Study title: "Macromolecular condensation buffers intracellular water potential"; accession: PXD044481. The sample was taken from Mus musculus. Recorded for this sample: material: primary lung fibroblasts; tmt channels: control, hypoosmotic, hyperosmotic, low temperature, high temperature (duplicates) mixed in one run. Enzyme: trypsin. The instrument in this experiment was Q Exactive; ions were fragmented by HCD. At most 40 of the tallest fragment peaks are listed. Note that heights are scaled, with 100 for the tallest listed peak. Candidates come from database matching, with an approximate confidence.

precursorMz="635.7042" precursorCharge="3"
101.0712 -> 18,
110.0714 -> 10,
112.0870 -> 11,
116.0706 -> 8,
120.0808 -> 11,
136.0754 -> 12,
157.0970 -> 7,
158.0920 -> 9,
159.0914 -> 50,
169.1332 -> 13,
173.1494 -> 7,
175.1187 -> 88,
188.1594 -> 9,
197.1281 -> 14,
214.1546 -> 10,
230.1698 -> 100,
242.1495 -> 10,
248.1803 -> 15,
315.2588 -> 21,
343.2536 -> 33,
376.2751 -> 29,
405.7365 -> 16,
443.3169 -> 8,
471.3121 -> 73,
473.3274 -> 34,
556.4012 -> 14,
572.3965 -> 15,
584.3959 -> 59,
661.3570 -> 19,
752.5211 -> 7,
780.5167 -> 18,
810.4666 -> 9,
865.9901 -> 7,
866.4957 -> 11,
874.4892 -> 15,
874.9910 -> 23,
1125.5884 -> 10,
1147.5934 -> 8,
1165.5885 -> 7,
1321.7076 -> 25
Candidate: (+229.16)-LQLPVWEYK(+229.16)DR
Match probability: 99%
Runners-up: -
Modified residues: a TMT 6/10/11-plex tag on the N-terminus and a TMT 6/10/11-plex tag on K9 | Formula: C84[13C]8H143N19[15N]2O22 | Calculated mass: 1904.0926 Da | Mass error: -0.9 ppm | Intensity explained: 77% | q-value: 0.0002 | Protein match: ATP-dependent RNA helicase DHX15 (Dhx15, O35286) | Residues: 135-145 | Precursor neutral mass: 1904.091 Da | Residues whose order the peaks leave open: P4-V5, W6-E7, Y8-D10
Annotated peaks:
- cleaved tag, 230.1698
- y1, 175.1187
- b2, 471.3121
- b3, 584.3959
- W immonium, 159.0914
- b1, 343.2536
- y8, 1321.7076
- a1, 315.2588
- y8²⁺, 661.3570
- Q immonium, 101.0712
- b5, 780.5167
- y4²⁺, 405.7365
- int(PV), 197.1281
- a3, 556.4012
- int(PV-CO), 169.1332
- Y immonium, 136.0754
- b10²⁺ iso1, 866.4957
- R-NH3 immonium, 112.0870
- y6, 1125.5884
- int(QL), 242.1495
- int(QL-CO), 214.1546
- y1-NH3, 158.0920
- y4, 810.4666
- a2, 443.3169
- b10²⁺, 865.9901
- a5, 752.5211